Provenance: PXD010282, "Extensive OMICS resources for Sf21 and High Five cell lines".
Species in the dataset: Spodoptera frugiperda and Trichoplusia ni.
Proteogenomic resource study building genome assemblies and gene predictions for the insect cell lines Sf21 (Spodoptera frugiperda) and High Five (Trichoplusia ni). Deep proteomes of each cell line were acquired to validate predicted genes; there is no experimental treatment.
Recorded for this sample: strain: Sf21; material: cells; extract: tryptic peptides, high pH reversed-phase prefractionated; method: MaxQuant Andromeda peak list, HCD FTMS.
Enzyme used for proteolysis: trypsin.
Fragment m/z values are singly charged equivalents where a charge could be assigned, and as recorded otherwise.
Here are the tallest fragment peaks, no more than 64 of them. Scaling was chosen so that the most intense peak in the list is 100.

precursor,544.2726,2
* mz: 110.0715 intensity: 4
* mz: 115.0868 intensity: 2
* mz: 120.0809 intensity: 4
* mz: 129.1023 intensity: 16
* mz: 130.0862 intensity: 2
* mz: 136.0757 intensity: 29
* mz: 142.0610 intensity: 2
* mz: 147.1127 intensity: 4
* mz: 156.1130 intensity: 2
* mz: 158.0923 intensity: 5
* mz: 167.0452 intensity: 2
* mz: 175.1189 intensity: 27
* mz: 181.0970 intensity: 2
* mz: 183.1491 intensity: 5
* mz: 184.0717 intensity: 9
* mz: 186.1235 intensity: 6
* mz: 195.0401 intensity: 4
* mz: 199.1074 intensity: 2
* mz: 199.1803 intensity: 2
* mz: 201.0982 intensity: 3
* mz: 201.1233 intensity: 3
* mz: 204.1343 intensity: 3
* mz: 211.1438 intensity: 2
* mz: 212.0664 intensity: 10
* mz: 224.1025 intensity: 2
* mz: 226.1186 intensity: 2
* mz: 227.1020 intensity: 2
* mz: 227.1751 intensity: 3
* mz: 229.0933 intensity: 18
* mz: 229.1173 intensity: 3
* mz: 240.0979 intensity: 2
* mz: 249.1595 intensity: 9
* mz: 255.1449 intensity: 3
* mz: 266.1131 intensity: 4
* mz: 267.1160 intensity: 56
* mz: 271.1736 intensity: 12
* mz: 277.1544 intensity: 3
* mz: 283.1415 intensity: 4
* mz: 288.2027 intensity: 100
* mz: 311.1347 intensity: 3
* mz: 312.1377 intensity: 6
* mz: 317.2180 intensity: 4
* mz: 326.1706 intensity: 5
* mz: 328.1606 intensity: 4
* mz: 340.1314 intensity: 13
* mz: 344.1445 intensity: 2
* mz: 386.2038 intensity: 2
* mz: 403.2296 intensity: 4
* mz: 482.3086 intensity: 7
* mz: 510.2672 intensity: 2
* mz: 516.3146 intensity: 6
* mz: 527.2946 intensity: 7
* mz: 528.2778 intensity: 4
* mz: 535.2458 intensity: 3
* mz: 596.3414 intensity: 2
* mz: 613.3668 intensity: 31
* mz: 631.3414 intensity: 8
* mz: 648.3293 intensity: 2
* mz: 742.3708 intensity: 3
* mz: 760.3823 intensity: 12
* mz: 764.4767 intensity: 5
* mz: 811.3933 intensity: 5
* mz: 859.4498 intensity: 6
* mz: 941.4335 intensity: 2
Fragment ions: y1 (175.1189); y2 (288.2027); y3 (403.2296); y4 (516.3146); y5 (631.3414); y6 (760.3823); y7 (859.4498); b2 (229.0933); b3 (328.1606); y1-NH3 (158.0923); y2-NH3 (271.1736); y3-NH3 (386.2038); y6-H2O (742.3708); b2-NH3 (212.0664); b3-NH3 (311.1347); a2 (201.0982); internal-VE-CO (201.1233); internal-VE (229.1173); internal-VED (344.1445)
Top candidate: NNVEDLDIR - 0.99
Modified residues: none
Monoisotopic mass: 1086.5306 Da
Precursor mass error: +0.1 ppm
Backbone bonds with an ion: 7 of 8
Protein: Heterogeneous nuclear ribonucleoprotein K isoform X1 (LOC118265855, A0A9R0CZQ2)
Organism: Spodoptera frugiperda
Observed mass: 1086.531 Da
Order not fixed by the main ion series: none